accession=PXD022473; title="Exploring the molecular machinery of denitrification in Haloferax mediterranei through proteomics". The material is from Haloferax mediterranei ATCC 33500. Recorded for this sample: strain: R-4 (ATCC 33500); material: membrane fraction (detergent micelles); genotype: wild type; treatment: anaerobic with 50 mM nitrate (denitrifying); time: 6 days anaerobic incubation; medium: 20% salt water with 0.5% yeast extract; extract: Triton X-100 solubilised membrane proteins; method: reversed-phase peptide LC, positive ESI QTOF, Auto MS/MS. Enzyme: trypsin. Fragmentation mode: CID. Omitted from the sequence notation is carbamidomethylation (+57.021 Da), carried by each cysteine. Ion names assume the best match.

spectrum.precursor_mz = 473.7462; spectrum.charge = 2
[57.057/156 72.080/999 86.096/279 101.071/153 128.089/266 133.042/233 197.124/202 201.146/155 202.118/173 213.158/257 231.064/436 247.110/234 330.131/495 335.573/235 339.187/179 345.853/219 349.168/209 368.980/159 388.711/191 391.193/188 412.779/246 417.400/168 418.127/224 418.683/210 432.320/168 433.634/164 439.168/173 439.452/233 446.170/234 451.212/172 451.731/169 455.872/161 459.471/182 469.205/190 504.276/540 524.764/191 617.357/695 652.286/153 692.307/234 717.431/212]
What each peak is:
ion	m/z
y3 +ESR	391.193
y4 +L	504.276
y5 +L	617.357
b2 +DD	231.064
b3 +V	330.131
V immonium	72.080
L/I immonium	86.096
Match: DDVLLESR
Assignment confidence: very likely, 95%
PTMs: none; Elemental formula: C39H67N11O16; Share of listed intensity explained: 36%; Backbone bonds with an ion: 4 of 7; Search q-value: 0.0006; Source protein: Cytidylate kinase (cmk, I3R7I0); Organism: Haloferax mediterranei; Neutral mass: 945.478 Da